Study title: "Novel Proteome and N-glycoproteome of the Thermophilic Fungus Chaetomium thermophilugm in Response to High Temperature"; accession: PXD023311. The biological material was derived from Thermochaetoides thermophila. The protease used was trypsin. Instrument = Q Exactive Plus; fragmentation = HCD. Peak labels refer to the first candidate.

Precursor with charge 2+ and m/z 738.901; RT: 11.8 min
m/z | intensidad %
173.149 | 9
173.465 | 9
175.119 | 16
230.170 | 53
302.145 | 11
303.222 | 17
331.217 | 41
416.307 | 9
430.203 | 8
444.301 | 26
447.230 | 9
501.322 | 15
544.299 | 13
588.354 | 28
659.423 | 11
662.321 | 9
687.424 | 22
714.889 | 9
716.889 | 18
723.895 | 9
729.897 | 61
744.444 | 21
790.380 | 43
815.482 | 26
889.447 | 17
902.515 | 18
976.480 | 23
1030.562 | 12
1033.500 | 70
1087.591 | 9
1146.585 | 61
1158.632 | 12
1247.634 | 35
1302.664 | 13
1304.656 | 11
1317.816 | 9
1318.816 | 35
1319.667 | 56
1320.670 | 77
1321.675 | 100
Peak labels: 175.12 is y1; 230.17 is cleaved tag; 302.15 is y3-17; 303.22 is a1; 331.22 is b1; 416.31 is a2; 430.20 is y5-17; 444.30 is b2; 447.23 is y5; 501.32 is b3; 588.35 is b4; 662.32 is y7; 687.42 is b5; 729.90 is p-18^2+; 744.44 is b6; 790.38 is y9; 815.48 is b7; 889.45 is y10; 902.52 is b8; 976.48 is y11; 1030.56 is b9; 1033.50 is y12; 1087.59 is b10; 1146.59 is y13; 1158.63 is b11
Leading candidate: (+229.16)-TLGSVGASQGAGSR (near certain)
Calculated monoisotopic mass: 1475.7895 Da | Bonds covered: 12 of 13 | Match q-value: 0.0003 | Species: Chaetomium thermophilum | Order not shown by the fragments: G12-S13